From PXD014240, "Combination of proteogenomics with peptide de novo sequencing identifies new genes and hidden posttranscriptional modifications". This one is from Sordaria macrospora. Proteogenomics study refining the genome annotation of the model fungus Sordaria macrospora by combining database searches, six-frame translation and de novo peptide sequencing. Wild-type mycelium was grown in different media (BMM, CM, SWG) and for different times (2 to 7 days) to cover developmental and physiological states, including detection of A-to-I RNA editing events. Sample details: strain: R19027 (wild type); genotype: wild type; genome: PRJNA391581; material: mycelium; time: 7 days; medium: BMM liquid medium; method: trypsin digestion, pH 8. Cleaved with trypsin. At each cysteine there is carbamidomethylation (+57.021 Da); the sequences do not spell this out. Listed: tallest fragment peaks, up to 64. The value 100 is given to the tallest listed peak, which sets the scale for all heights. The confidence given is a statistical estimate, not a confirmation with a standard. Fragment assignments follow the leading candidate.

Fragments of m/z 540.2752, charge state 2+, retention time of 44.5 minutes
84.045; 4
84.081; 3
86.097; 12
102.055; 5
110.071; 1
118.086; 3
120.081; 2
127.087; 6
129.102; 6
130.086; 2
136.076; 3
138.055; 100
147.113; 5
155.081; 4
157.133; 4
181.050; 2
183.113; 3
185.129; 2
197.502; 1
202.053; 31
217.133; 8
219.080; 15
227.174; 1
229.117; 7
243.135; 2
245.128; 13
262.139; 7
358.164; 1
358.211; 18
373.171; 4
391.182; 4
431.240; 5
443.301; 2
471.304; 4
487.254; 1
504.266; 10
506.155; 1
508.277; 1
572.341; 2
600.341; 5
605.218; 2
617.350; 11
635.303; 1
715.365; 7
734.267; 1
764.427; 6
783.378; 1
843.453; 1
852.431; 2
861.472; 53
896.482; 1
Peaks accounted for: y1 +K 147.113; y2 +D 262.139; y3 +E 391.182; y4 +L 504.266; y5 +L 617.350; y7 +PF 861.472; y7 2+ 431.240; b2 +AM[Oxidation] 219.080; y1-H2O 129.102; y1-NH3 130.086; y3-H2O 373.171; y7-H2O 843.453; b2-CH4SO 155.081; p-CH4SO 2+ 508.277; internal-LED 358.164; internal-PFL 358.211; internal-PFLLE 600.341; internal-PFLLED 715.365; imm(E-H2O) 84.045; imm(K-NH3) 84.081; imm(L/I) 86.097; imm(E) 102.055; imm(F) 120.081
Proposed sequence: AM[Oxidation]PFLLEDK (99%)
Modified residues: oxidation on M2; Formula: C49H78N10O15S; Calculated monoisotopic mass: 1078.5369 Da; Share of listed intensity explained: 47%; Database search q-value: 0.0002; Protein's organism: Sordaria macrospora